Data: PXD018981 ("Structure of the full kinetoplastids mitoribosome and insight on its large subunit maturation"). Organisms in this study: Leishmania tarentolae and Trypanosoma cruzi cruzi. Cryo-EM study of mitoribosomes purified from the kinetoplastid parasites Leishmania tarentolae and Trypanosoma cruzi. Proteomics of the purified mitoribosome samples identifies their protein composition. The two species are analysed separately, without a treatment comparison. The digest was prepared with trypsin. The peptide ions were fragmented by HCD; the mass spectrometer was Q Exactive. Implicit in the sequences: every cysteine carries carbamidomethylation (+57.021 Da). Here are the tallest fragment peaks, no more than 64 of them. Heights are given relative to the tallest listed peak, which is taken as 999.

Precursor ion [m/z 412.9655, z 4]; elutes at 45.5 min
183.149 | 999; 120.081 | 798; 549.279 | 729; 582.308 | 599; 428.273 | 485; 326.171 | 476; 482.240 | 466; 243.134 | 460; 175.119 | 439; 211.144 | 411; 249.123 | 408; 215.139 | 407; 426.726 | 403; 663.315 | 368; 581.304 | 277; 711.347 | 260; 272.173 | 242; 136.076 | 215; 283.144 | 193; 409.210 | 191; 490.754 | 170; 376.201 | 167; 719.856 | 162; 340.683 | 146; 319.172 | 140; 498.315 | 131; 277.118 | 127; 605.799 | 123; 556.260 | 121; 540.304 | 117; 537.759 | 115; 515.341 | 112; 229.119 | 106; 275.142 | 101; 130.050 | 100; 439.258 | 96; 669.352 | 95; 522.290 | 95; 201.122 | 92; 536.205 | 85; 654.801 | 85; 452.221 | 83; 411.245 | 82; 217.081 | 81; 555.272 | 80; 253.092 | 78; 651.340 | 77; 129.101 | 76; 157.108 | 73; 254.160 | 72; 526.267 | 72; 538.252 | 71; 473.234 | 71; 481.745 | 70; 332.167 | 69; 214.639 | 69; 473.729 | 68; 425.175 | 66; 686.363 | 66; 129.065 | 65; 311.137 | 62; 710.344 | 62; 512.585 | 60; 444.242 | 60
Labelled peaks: y(1)-18 = 157.11; y(1) = 175.12; a(2) = 183.15; internal-LD-28 = 201.12; b(2) = 211.14; y(3)^2 = 214.64; internal-DT = 217.08; internal-LD = 229.12; internal-HD = 253.09; y(2)-18 = 254.16; y(2) = 272.17; internal-PLD = 326.17; y(5)-17^2 = 332.17; y(5)^2 = 340.68; y(6)^2 = 376.20; y(3)-17 = 411.25; internal-TAHD = 425.18; y(7)^2 = 426.73; y(3) = 428.27; b(4) = 439.26; y(8)-18^2 = 481.75; y(8)-17^2 = 482.24; y(8)^2 = 490.75; y(13)^3 = 512.59; b(5)-18 = 522.29; y(4)-17 = 526.27; b(5) = 540.30; y(9)^2 = 555.27; internal-PLDTE = 556.26; y(10)^2 = 605.80; b(6)-18 = 651.34; y(11)-17^2 = 654.80; y(11)^2 = 663.32; b(6) = 669.35; y(12)-17^2 = 711.35; y(12)^2 = 719.86
Call: IPLDTEQTAHDRPR
Confidence: almost certain
Alternatives: none in contention
Error: +0.0 ppm; Explained intensity: 55%; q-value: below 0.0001; Organism: Leishmania tarentolae; Precursor neutral mass: 1647.833 Da